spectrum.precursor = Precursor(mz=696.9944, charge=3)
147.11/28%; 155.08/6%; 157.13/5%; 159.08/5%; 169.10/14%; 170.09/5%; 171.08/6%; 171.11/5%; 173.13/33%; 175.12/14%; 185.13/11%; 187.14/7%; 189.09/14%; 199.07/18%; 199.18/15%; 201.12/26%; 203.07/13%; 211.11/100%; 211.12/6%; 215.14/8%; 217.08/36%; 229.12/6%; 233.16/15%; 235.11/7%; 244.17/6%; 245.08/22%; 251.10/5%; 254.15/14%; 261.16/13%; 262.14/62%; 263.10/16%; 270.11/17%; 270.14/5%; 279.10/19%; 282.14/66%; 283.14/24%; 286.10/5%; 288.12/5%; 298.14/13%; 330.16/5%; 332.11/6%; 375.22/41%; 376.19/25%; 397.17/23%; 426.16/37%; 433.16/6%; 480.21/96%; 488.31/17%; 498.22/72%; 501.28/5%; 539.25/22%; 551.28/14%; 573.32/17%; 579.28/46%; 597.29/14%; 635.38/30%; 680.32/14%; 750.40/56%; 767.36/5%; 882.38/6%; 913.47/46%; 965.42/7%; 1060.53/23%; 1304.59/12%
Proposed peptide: LN[Ammonia-loss]ADTVTSDEFYDFLIDK - medium, 75%
Neutral mass: 2087.961 Da
Interpreted peaks:
| m/z | ion |
|---|---|
| 147.11 | y1+ |
| 171.08 | int. TS-H2O |
| 173.13 | int. TV-CO |
| 189.09 | int. TS |
| 199.07 | int. DT-H2O |
| 201.12 | int. TV |
| 203.07 | int. SD |
| 211.11 | b2+ |
| 217.08 | int. DT |
| 229.12 | int. ID |
| 233.16 | int. FL-CO |
| 235.11 | int. DF-CO |
| 245.08 | int. DE |
| 251.10 | int. YD-CO |
| 254.15 | a3+ |
| 261.16 | int. FL |
| 262.14 | y2+ |
| 263.10 | int. DF |
| 270.11 | int. ADT-H2O |
| 279.10 | int. YD |
| 282.14 | b3+ |
| 288.12 | int. ADT |
| 332.11 | int. SDE |
| 375.22 | y3+ |
| 376.19 | int. DFL |
| 397.17 | b4+ |
| 426.16 | int. FYD |
| 433.16 | int. TSDE |
| 480.21 | b5-H2O+ |
| 488.31 | y4+ |
| 498.22 | b5+ |
| 539.25 | int. YDFL |
| 579.28 | b6-H2O+ |
| 597.29 | b6+ |
| 635.38 | y5+ |
| 680.32 | b7-H2O+ |
| 750.40 | y6+ |
| 767.36 | b8-H2O+ |
| 882.38 | b9-H2O+ |
| 913.47 | y7+ |
| 1060.53 | y8+ |
| 1304.59 | y10+ |

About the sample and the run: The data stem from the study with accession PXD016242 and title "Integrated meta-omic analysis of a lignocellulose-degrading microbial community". Experimental condition: organism: SEM1b microbial consortium (Ruminiclostridium thermocellum, Coprothermobacter proteolyticus, Methanothermobacter thermautotrophicus and others); material: cells from culture; medium: spruce cellulose medium; time: 18 h. Digestion enzyme: trypsin. MS instrument: Q Exactive | fragmentation: HCD.